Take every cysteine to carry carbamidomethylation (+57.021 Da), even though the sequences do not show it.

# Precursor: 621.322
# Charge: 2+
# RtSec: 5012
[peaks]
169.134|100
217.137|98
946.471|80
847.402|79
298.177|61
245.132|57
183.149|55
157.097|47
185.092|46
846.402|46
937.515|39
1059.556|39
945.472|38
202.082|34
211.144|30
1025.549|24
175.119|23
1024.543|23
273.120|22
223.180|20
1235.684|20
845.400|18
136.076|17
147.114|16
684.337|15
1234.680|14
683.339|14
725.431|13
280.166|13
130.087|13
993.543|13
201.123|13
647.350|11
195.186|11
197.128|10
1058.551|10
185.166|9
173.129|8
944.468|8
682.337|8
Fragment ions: 136.076 is imm Y, 157.097 is a2, 175.119 is y1, 185.092 is b2, 280.166 is b3-H2O, 298.177 is b3, 682.337 is y5, 845.400 is y6, 944.468 is y7
Ranking:
1. SPIVYMNYVR (0.99)
Calculated monoisotopic mass: 1240.6274 Da | Explained intensity: 20% | Backbone bonds with an ion: 5 of 9 | Measured neutral mass: 1240.629 Da | Peptide ends: one end was not made by the enzyme

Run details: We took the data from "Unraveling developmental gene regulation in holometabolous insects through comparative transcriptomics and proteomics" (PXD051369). The sample material stems from Bombyx mori. Sample conditions: material: whole animal; time: egg, freshly laid (white); stage: egg. The digest was prepared with trypsin. Spectra from Orbitrap Exploris 480, fragmentation method HCD.